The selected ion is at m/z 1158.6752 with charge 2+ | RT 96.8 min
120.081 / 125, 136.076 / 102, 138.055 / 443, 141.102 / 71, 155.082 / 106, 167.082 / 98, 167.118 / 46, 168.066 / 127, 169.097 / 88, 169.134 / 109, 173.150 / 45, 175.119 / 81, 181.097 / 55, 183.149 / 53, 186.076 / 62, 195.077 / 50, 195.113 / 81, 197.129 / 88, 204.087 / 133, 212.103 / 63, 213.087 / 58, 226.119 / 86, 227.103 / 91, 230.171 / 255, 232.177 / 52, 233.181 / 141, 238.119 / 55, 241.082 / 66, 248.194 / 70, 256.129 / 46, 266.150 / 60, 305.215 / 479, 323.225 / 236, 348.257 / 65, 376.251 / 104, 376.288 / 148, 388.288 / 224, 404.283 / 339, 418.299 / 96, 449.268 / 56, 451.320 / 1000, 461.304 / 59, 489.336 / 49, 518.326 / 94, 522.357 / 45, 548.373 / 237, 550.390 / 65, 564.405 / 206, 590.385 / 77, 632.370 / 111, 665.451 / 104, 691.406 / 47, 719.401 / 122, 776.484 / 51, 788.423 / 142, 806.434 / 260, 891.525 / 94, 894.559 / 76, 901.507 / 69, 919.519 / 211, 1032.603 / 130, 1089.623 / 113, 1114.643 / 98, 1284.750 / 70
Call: [+304.2071]-VNNSSLIGLGYTQTLK[+304.2071] (confidence 99%)
Monoisotopic mass: 2315.3346 Da
Precursor mass error: +0.5 ppm
Explained intensity: 49%
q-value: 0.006
Protein match: Non-selective voltage-gated ion channel VDAC1 (Vdac1, Q60932)
Organism: Mus musculus
Precursor neutral mass: 2315.336 Da
Fragment assignments: 136.076: imm. Y; 305.215: cleaved tag; 376.288: a1; 404.283: b1; 451.320: y1; 518.326: b2; 564.405: y2; 632.370: b3; 665.451: y3; 691.406: a4; 719.401: b4; 776.484: y4-NH3; 788.423: b5-H2O; 806.434: b5; 891.525: a6; 894.559: y5; 901.507: b6-H2O; 919.519: b6; 1032.603: b7; 1089.623: b8; 1114.643: y7; 1284.750: y9

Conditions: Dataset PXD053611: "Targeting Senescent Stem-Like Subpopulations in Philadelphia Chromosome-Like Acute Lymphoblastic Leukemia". The sample analysed here came from Mus musculus. Conditions of this sample: run type: fraction series; material: leukemia cells from xenograft; health: CRLF2-rearranged Ph-like B-cell acute lymphoblastic leukemia; treatment: ruxolitinib in vivo; extract: TiO2 phosphopeptide enrichment; mixed channels: ruxolitinib 0, 3, 7, 28, 56 days in two xenograft models; fraction: 17. The peptides come from proteins digested with trypsin. Mass spectrometer: Q Exactive HF. Fragmentation method: HCD.